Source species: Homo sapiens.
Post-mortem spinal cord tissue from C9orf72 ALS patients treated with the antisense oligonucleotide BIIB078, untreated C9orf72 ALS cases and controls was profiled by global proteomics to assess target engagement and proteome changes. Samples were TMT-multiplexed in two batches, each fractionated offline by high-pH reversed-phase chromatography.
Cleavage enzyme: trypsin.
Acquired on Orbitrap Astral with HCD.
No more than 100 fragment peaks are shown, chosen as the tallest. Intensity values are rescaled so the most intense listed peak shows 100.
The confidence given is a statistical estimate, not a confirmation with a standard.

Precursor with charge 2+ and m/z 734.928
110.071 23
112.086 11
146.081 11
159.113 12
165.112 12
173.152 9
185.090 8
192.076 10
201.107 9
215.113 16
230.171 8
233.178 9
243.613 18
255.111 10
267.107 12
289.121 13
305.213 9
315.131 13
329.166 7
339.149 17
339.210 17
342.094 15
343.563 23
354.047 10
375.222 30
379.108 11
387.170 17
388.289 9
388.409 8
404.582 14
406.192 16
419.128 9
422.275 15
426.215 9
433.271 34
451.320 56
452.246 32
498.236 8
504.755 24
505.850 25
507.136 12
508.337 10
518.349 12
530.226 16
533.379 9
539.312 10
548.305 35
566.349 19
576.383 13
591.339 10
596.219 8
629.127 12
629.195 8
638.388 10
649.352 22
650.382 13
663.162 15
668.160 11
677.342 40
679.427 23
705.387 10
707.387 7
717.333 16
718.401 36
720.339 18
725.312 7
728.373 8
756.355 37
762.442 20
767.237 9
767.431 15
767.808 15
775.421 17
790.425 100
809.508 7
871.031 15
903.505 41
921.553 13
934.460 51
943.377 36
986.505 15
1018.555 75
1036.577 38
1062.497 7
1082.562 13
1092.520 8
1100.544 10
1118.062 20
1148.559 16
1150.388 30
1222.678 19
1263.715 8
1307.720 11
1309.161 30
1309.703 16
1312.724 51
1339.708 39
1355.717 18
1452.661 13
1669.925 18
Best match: (tmtpro)-QDEIIDK(tmtpro), probability 95%
Modifications: a TMTpro tag on the N-terminus and a TMTpro tag on K7; Calculated mass: 1467.8430 Da; Matched intensity: 27%; Protein: Sorting nexin-3 (SNX3, O60493); Peptide ends: one end was not made by the enzyme; Order not fixed by the main ion series: none
Assignments: 451.320 [y1], 566.349 [y2], 679.427 [y3], 921.553 [y5], 1036.577 [y6], 433.271 [b1], 548.305 [b2], 677.342 [b3], 790.425 [b4], 903.505 [b5], 1018.555 [b6], 649.352 [a3], 305.213 [intact tag]